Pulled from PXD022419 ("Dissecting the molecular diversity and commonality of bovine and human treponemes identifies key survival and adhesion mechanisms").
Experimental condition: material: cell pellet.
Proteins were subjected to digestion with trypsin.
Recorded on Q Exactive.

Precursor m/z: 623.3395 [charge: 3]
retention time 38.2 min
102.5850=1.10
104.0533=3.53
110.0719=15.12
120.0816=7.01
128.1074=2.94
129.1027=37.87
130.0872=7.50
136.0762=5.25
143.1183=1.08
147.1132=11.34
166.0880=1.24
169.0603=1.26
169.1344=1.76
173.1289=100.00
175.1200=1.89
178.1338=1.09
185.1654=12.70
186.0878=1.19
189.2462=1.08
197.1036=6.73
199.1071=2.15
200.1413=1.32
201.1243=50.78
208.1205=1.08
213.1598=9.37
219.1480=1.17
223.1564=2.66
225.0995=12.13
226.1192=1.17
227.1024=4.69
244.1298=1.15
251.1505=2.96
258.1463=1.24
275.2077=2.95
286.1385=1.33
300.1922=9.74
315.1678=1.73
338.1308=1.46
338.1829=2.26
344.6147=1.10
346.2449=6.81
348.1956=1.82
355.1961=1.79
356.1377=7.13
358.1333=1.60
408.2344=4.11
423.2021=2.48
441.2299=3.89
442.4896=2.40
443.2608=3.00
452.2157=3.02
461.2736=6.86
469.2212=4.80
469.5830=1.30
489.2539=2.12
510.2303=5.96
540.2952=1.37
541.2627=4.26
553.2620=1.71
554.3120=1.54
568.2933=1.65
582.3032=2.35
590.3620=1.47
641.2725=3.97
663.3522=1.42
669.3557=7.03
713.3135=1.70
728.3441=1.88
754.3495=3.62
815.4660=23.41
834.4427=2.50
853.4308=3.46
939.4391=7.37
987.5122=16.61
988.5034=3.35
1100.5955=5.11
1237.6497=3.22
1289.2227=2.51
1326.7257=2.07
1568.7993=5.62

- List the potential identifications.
  SLVLMSHLGDPEKDAKK
Estimated confidence: 99%

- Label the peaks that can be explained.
  - 173.1289: a2
- 201.1243: b2
- 129.1027: y1-H2O
- 815.4660: y7
- 987.5122: y9
- 110.0719: imm. H
- 185.1654: LV-CO internal
- 225.0995: SH internal
- 147.1132: y1
- 300.1922: b3
- 213.1598: LV internal
- 130.0872: y1-NH3
- 356.1377: MSH internal
- 669.3557: PEKDAK internal
- 461.2736: y4
- 346.2449: y3
- 197.1036: SH-CO internal
- 1568.7993: y14
- 1100.5955: y10
- 469.2212: LMSH internal
- 227.1024: PE internal
- 541.2627: PEKDA internal
- 408.2344: y7++
- 104.0533: imm. M
- 1237.6497: y11
- 443.2608: y4-H2O
- 251.1505: HL internal
- 275.2077: y2
- 223.1564: HL-CO internal
- 834.4427: y15++
- 423.2021: HLGD internal
- 338.1829: SHL internal
- 199.1071: PE-CO internal
- 355.1961: PEK internal
- 315.1678: KDA internal
- 338.1308: MSH-H2O internal
- 286.1385: LGD internal
- 200.1413: AK internal
- 258.1463: EK internal
- 244.1298: KD internal

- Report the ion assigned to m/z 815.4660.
  The signal at m/z 815.4660 corresponds to y7, namely the last 7 residues (PEKDAKK), charge 1+.

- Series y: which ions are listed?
  y1, y2, y3, y4, y7, y9, y10, y11, y14 and y15.

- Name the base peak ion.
  Assignment for m/z 173.1289: a2, i.e. the first 2 residues (SL), charge 1+, minus CO.